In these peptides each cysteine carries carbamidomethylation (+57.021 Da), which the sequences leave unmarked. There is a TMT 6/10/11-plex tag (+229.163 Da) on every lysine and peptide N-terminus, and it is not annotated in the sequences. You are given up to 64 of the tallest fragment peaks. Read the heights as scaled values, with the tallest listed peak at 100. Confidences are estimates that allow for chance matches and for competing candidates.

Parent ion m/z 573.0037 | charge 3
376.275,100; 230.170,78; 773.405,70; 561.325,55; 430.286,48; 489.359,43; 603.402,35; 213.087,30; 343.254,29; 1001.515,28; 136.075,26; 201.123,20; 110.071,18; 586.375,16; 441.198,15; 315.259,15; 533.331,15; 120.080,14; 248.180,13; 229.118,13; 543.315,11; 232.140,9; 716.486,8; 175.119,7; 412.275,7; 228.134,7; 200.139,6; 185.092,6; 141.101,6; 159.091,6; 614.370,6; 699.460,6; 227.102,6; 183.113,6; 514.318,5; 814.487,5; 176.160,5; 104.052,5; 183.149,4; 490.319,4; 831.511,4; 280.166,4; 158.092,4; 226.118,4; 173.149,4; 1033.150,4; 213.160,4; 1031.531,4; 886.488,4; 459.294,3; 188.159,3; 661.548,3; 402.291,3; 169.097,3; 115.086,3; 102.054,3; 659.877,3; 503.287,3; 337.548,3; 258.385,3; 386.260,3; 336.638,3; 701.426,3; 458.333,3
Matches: no reliable match
Measured neutral mass: 1715.989 Da

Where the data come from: Organism(s): Mus musculus. The sample: material: primary lung fibroblasts; tmt channels: control, hypoosmotic, hyperosmotic, low temperature, high temperature (duplicates) mixed in one run. The sample was digested using trypsin. Instrument and fragmentation method: Q Exactive, HCD.